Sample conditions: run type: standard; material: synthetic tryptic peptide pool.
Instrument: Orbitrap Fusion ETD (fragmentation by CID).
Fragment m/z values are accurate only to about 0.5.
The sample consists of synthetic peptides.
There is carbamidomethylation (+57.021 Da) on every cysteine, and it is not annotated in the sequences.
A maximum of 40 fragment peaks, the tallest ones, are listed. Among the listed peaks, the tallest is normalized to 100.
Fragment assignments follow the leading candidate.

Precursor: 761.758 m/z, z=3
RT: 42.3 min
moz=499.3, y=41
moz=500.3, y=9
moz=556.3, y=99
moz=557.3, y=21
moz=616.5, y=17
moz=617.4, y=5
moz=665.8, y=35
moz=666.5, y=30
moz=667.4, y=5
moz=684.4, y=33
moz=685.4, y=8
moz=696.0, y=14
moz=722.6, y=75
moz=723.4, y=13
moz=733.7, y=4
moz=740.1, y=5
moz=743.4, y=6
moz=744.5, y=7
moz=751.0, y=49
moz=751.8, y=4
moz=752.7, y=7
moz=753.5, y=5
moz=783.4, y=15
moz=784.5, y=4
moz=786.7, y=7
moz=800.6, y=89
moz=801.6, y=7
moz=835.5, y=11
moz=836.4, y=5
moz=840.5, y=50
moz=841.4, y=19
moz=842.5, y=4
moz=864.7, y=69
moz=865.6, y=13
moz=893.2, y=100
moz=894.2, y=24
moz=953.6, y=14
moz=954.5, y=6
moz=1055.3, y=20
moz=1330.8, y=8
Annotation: 893.2 -> b18²⁺, 556.3 -> y5, 800.6 -> b16²⁺, 722.6 -> b14²⁺, 864.7 -> b17²⁺, 840.5 -> y8, 751.0 -> b15²⁺, 499.3 -> y4, 665.8 -> b13²⁺, 684.4 -> y6, 557.3 -> y5 13C, 1055.3 -> b21²⁺, 841.4 -> y8 13C, 616.5 -> b12²⁺, 783.4 -> y7, 953.6 -> y9, 696.0 -> y13²⁺, 835.5 -> y16²⁺, 500.3 -> y4 13C, 685.4 -> y6 13C, 1330.8 -> b13, 954.5 -> y9 13C, 784.5 -> y7 13C
Peptide call: DGQIISHAAPQLVLGVQGPNLR
Assignment confidence: very strong
Mods: none
Share of listed intensity explained: 84%
Backbone bonds with an ion: 10 of 21
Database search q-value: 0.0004